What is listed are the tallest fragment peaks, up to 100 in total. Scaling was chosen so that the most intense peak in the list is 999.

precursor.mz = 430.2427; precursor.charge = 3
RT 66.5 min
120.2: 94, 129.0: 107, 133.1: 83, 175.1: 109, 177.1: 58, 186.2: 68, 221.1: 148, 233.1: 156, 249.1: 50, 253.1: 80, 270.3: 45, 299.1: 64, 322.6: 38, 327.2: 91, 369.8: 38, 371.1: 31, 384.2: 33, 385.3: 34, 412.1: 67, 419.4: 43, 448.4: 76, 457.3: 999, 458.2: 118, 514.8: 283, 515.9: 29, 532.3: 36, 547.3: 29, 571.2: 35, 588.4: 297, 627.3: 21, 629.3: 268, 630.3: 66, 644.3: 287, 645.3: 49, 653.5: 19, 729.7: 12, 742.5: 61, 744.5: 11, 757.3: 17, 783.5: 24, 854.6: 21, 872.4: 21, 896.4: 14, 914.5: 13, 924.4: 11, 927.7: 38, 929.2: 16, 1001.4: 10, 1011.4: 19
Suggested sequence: LFDIRPVWSR, 99%
Chemical formula: C61H93N17O14; Mass error: -2.0 ppm; Explained intensity: 54%; Bond coverage: 5 of 9; From protein: General transcription factor 3C polypeptide 5 (Gtf3c5, Q8R2T8); Organism: Mus musculus; Observed mass: 1287.706 Da; Order not fixed by the main ion series: F2-D3, I4-R5, V7-S9
Peak labels: y1 (175.1), y4 (547.3), y5 (644.3), y5++ (322.6), y7++ (457.3), y9++ (588.4), b6 (742.5), a2 (233.1), y8++ or b8++ (514.8), imm(F) (120.2)

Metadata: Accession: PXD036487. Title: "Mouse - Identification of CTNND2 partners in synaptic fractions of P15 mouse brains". Species sampled: Mus musculus. Experimental condition: strain: Swiss; material: brain synaptic membrane fraction; time: postnatal day 15. Enzymatic digestion was performed using trypsin. Measured on Orbitrap Fusion (HCD). Fragments were measured at unit resolution, so match them within 0.5 m/z.